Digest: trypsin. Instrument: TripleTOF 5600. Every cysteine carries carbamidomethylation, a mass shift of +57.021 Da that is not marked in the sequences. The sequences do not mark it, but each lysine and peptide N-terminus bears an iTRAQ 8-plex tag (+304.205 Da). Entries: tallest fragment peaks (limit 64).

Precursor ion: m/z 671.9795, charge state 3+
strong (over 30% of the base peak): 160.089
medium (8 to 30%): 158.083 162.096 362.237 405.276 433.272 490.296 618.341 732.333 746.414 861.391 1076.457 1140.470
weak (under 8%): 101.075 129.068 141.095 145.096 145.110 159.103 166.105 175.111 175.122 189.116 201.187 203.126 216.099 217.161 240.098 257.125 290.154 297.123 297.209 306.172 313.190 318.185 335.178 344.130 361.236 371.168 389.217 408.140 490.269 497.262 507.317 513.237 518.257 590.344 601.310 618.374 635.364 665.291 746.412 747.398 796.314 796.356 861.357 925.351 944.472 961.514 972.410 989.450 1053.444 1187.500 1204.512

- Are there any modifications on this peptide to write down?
  Affirmative: oxidation on M11.

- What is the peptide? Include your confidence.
  GAGQQQSQEMM(ox)EVDR
Match probability: 0.85
Other possibilities: GAGQQQSQEM(ox)MEVDR - 0.10

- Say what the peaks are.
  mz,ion
175.122,y1
389.217,y3
518.257,y4
665.291,y5
1053.444,y8
1140.470,y9
362.237,b1
433.272,b2
490.296,b3
618.341,b4
746.412,b5
961.514,b7
732.333,y6-CH4SO
944.472,b7-NH3
405.276,a2
257.125,AGQ internal